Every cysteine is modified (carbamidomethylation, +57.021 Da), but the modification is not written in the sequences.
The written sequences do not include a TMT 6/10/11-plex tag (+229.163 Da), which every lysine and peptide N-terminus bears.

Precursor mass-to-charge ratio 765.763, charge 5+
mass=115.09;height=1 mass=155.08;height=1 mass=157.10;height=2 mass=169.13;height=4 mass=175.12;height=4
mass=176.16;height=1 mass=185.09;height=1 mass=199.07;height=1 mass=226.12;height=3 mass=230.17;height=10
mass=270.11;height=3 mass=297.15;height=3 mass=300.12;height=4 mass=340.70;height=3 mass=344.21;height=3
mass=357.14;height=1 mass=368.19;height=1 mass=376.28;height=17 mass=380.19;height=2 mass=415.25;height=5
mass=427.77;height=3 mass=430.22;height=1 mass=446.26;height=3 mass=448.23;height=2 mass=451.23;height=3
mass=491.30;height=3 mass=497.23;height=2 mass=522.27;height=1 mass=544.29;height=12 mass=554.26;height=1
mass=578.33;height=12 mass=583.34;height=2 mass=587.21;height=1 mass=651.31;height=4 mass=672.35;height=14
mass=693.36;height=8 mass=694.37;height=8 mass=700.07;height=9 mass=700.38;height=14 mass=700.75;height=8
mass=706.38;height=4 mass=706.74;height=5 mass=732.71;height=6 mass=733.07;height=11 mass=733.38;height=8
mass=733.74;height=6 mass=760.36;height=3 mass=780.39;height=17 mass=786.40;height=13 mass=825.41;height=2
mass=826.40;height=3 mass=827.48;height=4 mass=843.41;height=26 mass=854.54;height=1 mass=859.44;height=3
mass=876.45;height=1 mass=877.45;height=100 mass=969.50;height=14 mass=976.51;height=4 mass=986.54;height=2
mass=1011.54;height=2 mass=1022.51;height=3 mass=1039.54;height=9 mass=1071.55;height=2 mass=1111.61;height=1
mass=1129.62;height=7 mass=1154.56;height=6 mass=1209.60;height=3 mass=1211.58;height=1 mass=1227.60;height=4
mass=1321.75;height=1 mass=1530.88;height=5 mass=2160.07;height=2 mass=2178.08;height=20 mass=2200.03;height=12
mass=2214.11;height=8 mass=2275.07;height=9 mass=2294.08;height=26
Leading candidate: NAEQNGPVDGQGDNPGPQAAEQGTDTAVPSDSDK (prob. 99%)
Modifications: only the fixed ones
Theoretical neutral mass: 3823.7775 Da
Intensity explained: 56%
Bonds covered: 16 of 33
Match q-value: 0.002
Measured neutral mass: 3823.779 Da
Stretches of unproven order: P7-V8, Q11-A27
Assigned peaks: int. GP at 155.08, int. PS-CO at 157.10, int. PS at 185.09, int. PQ at 226.12, intact tag at 230.17, int. PQA at 297.15, int. PSD at 300.12, b1 at 344.21, int. NGPV at 368.19, y1 at 376.28, int. PGPQ at 380.19, b2 at 415.25, y6-H2O²⁺ at 430.22, int. PGPQA at 451.23, y2 at 491.30, int. PVDGQ at 497.23, int. PGPQAA at 522.27, b3 at 544.29, int. PVDGQG at 554.26, y3 at 578.33, b4 at 672.35, y4 at 693.36, y5 at 780.39, b5 at 786.40, b6-H2O at 825.41, b6-NH3 at 826.40, b6 at 843.41, y6-H2O at 859.44, y6 at 877.45, y7 at 976.51, a8 at 1011.54, b8-NH3 at 1022.51, b8 at 1039.54, b9 at 1154.56, b10 at 1211.58

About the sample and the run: The biological source of the sample is Homo sapiens. Sample details: strain: hiPSC-derived retinal pigment epithelium (from IMR-90 fibroblast iPSCs); material: cells. The digest was prepared with trypsin. Spectrometer: Q Exactive. These are deconvoluted peaks, so an ion of higher charge, the precursor included, can appear at its 1+ m/z.